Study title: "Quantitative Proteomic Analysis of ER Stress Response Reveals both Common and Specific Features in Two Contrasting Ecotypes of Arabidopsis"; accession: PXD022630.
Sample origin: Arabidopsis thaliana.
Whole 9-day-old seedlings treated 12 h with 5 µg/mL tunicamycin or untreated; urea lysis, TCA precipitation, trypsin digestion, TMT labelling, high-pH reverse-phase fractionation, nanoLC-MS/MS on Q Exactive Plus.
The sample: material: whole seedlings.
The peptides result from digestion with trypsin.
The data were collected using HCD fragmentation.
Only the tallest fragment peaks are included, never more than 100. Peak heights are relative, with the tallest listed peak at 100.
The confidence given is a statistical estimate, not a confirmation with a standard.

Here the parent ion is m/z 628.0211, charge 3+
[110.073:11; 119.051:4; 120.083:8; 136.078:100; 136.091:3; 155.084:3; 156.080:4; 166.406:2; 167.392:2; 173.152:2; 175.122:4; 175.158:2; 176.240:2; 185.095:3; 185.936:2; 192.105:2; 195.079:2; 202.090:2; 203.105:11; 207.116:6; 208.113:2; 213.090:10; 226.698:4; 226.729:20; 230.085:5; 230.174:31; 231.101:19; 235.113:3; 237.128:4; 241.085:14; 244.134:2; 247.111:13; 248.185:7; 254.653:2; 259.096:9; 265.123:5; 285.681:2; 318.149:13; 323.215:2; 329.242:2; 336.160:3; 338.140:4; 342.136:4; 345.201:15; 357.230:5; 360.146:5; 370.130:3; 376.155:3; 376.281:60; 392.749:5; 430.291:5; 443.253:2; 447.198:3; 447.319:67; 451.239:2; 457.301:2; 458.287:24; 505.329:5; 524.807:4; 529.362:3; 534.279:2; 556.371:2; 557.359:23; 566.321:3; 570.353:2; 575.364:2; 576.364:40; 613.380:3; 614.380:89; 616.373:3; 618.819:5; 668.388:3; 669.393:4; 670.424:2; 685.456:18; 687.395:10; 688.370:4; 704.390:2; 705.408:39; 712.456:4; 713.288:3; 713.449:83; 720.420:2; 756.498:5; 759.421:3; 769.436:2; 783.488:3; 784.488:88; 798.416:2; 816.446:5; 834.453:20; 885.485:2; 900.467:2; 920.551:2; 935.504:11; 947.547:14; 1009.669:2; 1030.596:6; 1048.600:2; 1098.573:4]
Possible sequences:
  (+229.16)-DLVGVAYTEEEAK(+229.16) | firm
Calculated mass: 1881.0137 Da | Precursor error: +14.7 ppm | Bond coverage: 12 of 12 | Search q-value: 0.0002 | Neutral mass: 1881.041 Da | Residues the ladder does not order: none
What each peak is:
y1 +K(+229.16)	376.281
y2 +A	447.319
y3 +E	576.364
y4 +E	705.408
y5 +E	834.453
y6 +T	935.504
y7 +Y	1098.573
y12^2	769.436
b1 +(+229.16)-D	345.201
b2 +L	458.287
b3 +V	557.359
b4 +G	614.380
b5 +V	713.449
b6 +A	784.488
b7 +Y	947.547
b8 +T	1048.600
y4-18	687.395
y5-18	816.446
b8-18	1030.596
a2	430.291
a3	529.362
a5	685.456
a6	756.498
TE-28 internal	203.105
AY-28 internal	207.116
TE-18 internal	213.090
TE internal	231.101
AY internal	235.113
YT-28 internal	237.128
EE-18 internal	241.085
YT-18 internal	247.111
EE internal	259.096
YT internal	265.123
AYT-18 internal	318.149
AYT internal	336.160
TEE-18 internal	342.136
TEE internal	360.146
imm(Y)	136.078
cleaved tag	230.174